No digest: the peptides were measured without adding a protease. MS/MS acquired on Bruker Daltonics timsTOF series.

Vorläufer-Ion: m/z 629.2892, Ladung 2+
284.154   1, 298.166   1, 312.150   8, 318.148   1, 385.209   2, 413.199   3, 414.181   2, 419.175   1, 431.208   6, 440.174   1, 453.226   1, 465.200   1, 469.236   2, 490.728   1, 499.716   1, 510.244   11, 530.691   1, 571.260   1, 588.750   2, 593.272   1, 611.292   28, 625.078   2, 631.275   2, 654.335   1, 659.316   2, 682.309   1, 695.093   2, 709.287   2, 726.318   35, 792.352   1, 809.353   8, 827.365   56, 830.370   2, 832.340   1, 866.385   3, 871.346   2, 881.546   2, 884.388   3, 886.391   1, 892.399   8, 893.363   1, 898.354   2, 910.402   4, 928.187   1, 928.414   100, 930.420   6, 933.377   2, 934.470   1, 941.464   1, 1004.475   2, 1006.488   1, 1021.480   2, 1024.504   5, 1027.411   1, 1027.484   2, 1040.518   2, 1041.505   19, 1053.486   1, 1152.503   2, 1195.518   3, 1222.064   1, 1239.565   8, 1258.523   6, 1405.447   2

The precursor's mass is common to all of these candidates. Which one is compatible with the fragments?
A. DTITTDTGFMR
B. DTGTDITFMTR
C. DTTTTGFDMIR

Select A (DTITTDTGFMR). Matching the b and y ions to the spectrum gives 9 for A, 1 for B and 2 for C.

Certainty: 0.99
Assigned peaks: 312.150 -> b3-H2O; 413.199 -> b4-H2O; 414.181 -> y7^2; 419.175 -> internal-TTDT; 431.208 -> b4; 453.226 -> y3; 510.244 -> y4; 593.272 -> y5-H2O; 611.292 -> y5; 709.287 -> y6-NH3; 726.318 -> y6; 809.353 -> y7-H2O; 827.365 -> y7; 910.402 -> y8-H2O; 928.414 -> y8; 1041.505 -> y9